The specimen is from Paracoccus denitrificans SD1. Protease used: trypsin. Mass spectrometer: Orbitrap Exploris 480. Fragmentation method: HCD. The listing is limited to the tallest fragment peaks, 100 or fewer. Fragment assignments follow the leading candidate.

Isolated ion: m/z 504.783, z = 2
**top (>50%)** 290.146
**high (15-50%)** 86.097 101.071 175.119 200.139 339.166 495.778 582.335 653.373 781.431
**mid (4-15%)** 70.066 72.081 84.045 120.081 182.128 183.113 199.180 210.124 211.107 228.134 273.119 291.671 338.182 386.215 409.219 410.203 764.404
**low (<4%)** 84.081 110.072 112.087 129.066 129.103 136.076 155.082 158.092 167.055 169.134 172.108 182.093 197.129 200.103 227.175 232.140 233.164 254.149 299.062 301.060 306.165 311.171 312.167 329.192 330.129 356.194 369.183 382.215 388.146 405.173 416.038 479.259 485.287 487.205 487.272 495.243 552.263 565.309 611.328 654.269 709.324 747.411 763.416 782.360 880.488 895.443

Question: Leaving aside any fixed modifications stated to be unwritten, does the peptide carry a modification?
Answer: None to report.

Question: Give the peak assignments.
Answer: 175.119 (y1), 232.140 (y2), 329.192 (y3), 386.215 (y4), 485.287 (y5), 582.335 (y6), 291.671 (y6²⁺), 653.373 (y7), 781.431 (y8), 228.134 (b2), 356.194 (b3), 158.092 (y1-NH3), 312.167 (y3-NH3), 369.183 (y4-NH3), 565.309 (y6-NH3), 764.404 (y8-NH3), 210.124 (b2-H2O), 211.107 (b2-NH3), 338.182 (b3-H2O), 339.166 (b3-NH3), 409.219 (b4-H2O), 410.203 (b4-NH3), 101.071 (a1), 200.139 (a2), 495.778 (prec-H2O²⁺), 155.082 (int. GP), 169.134 (int. PV-CO), 172.108 (int. QA-CO), 197.129 (int. PV), 200.103 (int. QA), 254.149 (int. PVG), 311.171 (int. VGPG), 70.066 (imm P), 72.081 (imm V), 84.045 (imm Q-NH3), 112.087 (imm R-NH3)

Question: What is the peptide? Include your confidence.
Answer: QVQAPVGPGR (high, 99%)

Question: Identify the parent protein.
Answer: Methyltransferase type 11 (Pden_3814, A1B8N6), residues 219 to 228.

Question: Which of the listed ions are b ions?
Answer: b2 and b3.

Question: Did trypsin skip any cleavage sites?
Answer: No, none.